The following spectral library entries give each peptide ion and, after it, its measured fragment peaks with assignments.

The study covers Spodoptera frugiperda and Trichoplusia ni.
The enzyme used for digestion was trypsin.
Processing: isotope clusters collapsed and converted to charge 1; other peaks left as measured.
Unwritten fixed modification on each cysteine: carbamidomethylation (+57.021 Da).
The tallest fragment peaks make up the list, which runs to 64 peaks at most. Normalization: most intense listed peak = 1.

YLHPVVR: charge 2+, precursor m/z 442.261
110.072 | 0.86 [Imm-H]
112.087 | 0.02 [Imm-R-NH3]
120.081 | 0.01
129.102 | 0.01
136.076 | 0.30 [Imm-Y]
138.066 | 0.03
142.098 | 0.01
158.092 | 0.02 [y1-NH3]
166.050 | 0.01
166.062 | 0.03
169.134 | 0.06 [internal PV-CO]
175.119 | 0.20 [y1]
183.077 | 0.03
195.076 | 0.02
197.129 | 0.08 [internal PV]
200.103 | 0.03
214.155 | 0.01
223.155 | 0.02 [internal LH-CO]
230.127 | 0.02
233.131 | 0.03
234.123 | 0.03
235.119 | 0.04 [internal HP]
235.658 | 0.07 [y4++]
244.165 | 0.01
249.160 | 0.15 [a2]
251.150 | 0.08 [internal LH]
257.161 | 0.06 [y2-NH3]
259.074 | 0.02
274.187 | 0.03 [y2]
296.197 | 0.03 [internal PVV]
316.177 | 0.03
322.187 | 0.03
370.224 | 0.04
373.256 | 0.04 [y3]
396.203 | 0.10 [b3-H2O]
414.214 | 0.11 [b3]
423.186 | 0.01
433.256 | 0.02 [p-H2O++]
452.300 | 0.01 [y4-H2O]
453.282 | 0.08 [y4-NH3]
459.247 | 0.03
470.309 | 1.00 [y4]
542.283 | 0.04
572.331 | 0.01
589.357 | 0.11
590.343 | 0.02 [y5-NH3]
607.367 | 0.45 [y5]
653.316 | 0.01
671.326 | 0.03
720.452 | 0.03 [y6]
782.358 | 0.04
799.384 | 0.03
912.465 | 0.01
ID confidence: 0.99

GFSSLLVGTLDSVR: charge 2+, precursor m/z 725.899
110.071 | 0.04
120.081 | 0.40 [Imm-F]
129.102 | 0.05
136.076 | 0.22
147.113 | 0.05
157.061 | 0.04
171.113 | 0.08
175.119 | 0.22 [y1]
177.102 | 0.27 [a2]
185.165 | 0.10 [internal LV-CO]
199.108 | 0.05
201.123 | 0.07 [internal SL]
205.097 | 0.22 [b2]
213.159 | 0.09 [internal LV]
223.107 | 0.05
227.175 | 0.04 [internal LL]
235.107 | 0.05 [internal FS]
245.165 | 0.06
270.145 | 0.14 [internal SSL-H2O]
273.159 | 0.07
274.119 | 0.09 [b3-H2O]
283.144 | 0.18
288.155 | 0.06 [internal SSL]
292.129 | 0.09 [b3]
300.158 | 0.05
309.156 | 0.06
327.166 | 0.09
330.123 | 0.05
343.140 | 0.13
353.218 | 0.04
360.192 | 0.05
361.152 | 0.09 [b4-H2O]
361.219 | 0.37 [y3]
365.220 | 0.04
372.189 | 0.05
390.202 | 0.05
398.203 | 0.04
429.213 | 0.09
446.240 | 0.05
447.223 | 0.05
456.221 | 0.04
457.209 | 0.04
464.249 | 0.05 [a5]
474.234 | 0.08 [b5-H2O]
476.246 | 0.07 [y4]
492.246 | 0.04 [b5]
512.289 | 0.06
589.330 | 0.06 [y5]
629.244 | 0.07
690.378 | 0.13 [y6]
729.385 | 0.04 [y7-H2O]
740.396 | 0.04
747.399 | 1.00 [y7]
802.441 | 0.04
812.439 | 0.05
828.452 | 0.07 [y8-H2O]
846.467 | 0.81 [y8]
941.536 | 0.06 [y9-H2O]
959.551 | 0.64 [y9]
1041.542 | 0.05
1072.637 | 0.13 [y10]
1138.597 | 0.04
1159.668 | 0.09 [y11]
1246.703 | 0.07 [y12]
ID confidence: 0.99

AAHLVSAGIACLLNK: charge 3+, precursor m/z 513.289
110.072 | 0.23 [Imm-H]
120.081 | 1.00
129.102 | 0.35 [y1-H2O]
130.086 | 0.13 [y1-NH3]
133.043 | 0.08 [Imm-C(cam)]
136.076 | 0.55
143.118 | 0.22
147.113 | 0.21 [y1]
169.133 | 0.16
171.113 | 0.10
171.149 | 0.05
175.119 | 0.28
183.113 | 0.05
186.124 | 0.14
187.144 | 0.07
197.128 | 0.10
200.139 | 0.09
215.048 | 0.05
215.139 | 0.04
221.128 | 0.50
226.118 | 0.08
228.134 | 0.16
232.075 | 0.18
233.165 | 0.06
237.123 | 0.76
244.128 | 0.06 [y2-NH3]
244.165 | 0.05 [y4++]
246.127 | 0.11
249.124 | 0.05
249.160 | 0.89
254.149 | 0.12
261.156 | 0.37 [y2]
274.122 | 0.12
277.155 | 0.49
280.140 | 0.31 [b3]
313.223 | 0.08
345.159 | 0.21 [internal IAC]
365.228 | 0.06 [a4]
374.240 | 0.17 [y3]
387.206 | 0.07 [internal CLL]
393.224 | 0.22 [b4]
403.231 | 0.08
428.262 | 0.14
487.325 | 0.13 [y4]
492.294 | 0.16 [b5]
534.270 | 0.17
561.316 | 0.05 [b6-H2O]
579.326 | 0.08 [b6]
608.315 | 0.07
632.352 | 0.05 [b7-H2O]
647.354 | 0.46 [y5]
679.389 | 0.06 [a8]
685.398 | 0.28
689.376 | 0.05 [b8-H2O]
707.383 | 0.43 [b8]
718.391 | 0.33 [y6]
757.400 | 0.12
758.388 | 0.12
775.414 | 0.11
776.414 | 0.17
814.503 | 0.05
820.465 | 0.05 [b9]
828.479 | 0.04
912.527 | 0.13
ID confidence: 0.99

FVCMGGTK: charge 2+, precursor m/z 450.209
110.072 | 0.09
117.102 | 0.01
120.081 | 1.00 [Imm-F]
129.102 | 0.12 [y1-H2O]
130.086 | 0.08 [y1-NH3]
133.043 | 0.08 [Imm-C(cam)]
136.076 | 0.09
147.113 | 0.11 [y1]
199.180 | 0.08
216.080 | 0.07
216.098 | 0.01 [internal GGT]
219.149 | 0.41 [a2]
230.150 | 0.02 [y2-H2O]
247.144 | 0.03 [b2]
248.162 | 0.04 [y2]
251.150 | 0.01
253.093 | 0.09
260.107 | 0.02 [internal VC]
264.083 | 0.05 [internal CM-CO]
272.171 | 0.01
292.078 | 0.04 [internal CM]
305.182 | 0.06 [y3]
310.176 | 0.03
329.127 | 0.01
338.177 | 0.06
344.193 | 0.03 [y4-H2O]
348.167 | 0.04
349.100 | 0.04 [internal CMG]
362.203 | 0.19 [y4]
366.177 | 0.08
406.122 | 0.03 [internal CMGG]
423.260 | 0.02
475.234 | 0.01 [y5-H2O]
479.260 | 0.03
489.156 | 0.02
493.244 | 0.11 [y5]
501.246 | 0.01
507.170 | 0.02
529.241 | 0.02
538.288 | 0.03
618.238 | 0.01
635.264 | 0.03 [y6-H2O]
636.251 | 0.04 [y6-NH3]
653.274 | 0.32 [y6]
675.346 | 0.04
752.341 | 0.08 [y7]
ID confidence: 0.99